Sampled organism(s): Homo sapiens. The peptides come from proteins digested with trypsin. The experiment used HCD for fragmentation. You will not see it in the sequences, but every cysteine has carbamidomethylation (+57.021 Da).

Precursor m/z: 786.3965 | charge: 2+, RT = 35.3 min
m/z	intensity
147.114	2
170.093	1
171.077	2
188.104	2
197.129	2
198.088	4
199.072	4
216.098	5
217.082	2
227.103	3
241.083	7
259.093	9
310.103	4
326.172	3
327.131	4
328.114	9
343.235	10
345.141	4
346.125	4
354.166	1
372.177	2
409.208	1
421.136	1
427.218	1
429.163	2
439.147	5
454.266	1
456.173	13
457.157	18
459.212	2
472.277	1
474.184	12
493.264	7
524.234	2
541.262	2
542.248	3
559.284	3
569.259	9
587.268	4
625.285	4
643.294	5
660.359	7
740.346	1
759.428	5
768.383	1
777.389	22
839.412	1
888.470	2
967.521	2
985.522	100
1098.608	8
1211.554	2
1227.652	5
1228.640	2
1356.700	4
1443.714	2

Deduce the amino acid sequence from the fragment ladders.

The precursor is at m/z 786.3965, its charge is 2+, and its neutral mass is 1570.778 Da.

y-ion ladder, read starting at the C-terminus, from H2O plus a proton (19.018):
y1 147.114: +128.096 = K
y3 343.235: +196.121 = maybe P + V; order not shown
y4 472.277: +129.042 = E
y6 660.359: +188.082 = maybe S + T; order not shown
y7 759.428: +99.069 = V
y8 888.470: +129.042 = E
y9 985.522: +97.052 = P
y10 1098.608: +113.086 = L/I
y11 1227.652: +129.044 = E
y12 1356.700: +129.048 = E
y13 1443.714: +87.014 = S
Subtracting the last y ion from MH+: 128.07 = Q

b series (read from the N-terminus; start 1.007, a proton):
b2 216.098: +215.091 = maybe N + T, or Q + S; order not shown
b3 345.141: +129.043 = E
b4 474.184: +129.043 = E
b5 587.268: +113.084 = L/I

These singly charged ions give only part of the sequence: QSEELPEV{188.082}E{196.121}K. Mass does not tell L from I, so L stands for either.

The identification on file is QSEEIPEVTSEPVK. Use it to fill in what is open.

188.082 = TS (calculated 188.080)
196.121 = PV (calculated 196.121)
The whole peptide comes to 1570.773 Da, against 1570.778 measured.

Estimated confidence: high
Peak labels: 147.114: y1+, 188.104: a2+, 197.129: PV internal, 198.088: b2-H2O+, 199.072: b2-NH3+, 216.098: b2+, 217.082: SE internal, 227.103: PE internal, 241.083: EE-H2O internal, 259.093: EE internal, 326.172: PEV internal, 327.131: b3-H2O+, 328.114: b3-NH3+, 343.235: y3+, 345.141: b3+, 346.125: SEE internal, 354.166: EEI-H2O internal, 372.177: EEI internal, 427.218: PEVT internal, 454.266: y4-H2O+, 456.173: b4-H2O+, 457.157: b4-NH3+, 459.212: SEEI internal, 472.277: y4+, 474.184: b4+, 493.264: y9++, 569.259: b5-H2O+, 587.268: b5+, 643.294: PEVTSE internal, 660.359: y6+, 759.428: y7+, 777.389: p-H2O++, 888.470: y8+, 967.521: y9-H2O+, 985.522: y9+, 1098.608: y10+, 1211.554: b11-H2O+, 1227.652: y11+, 1356.700: y12+, 1443.714: y13+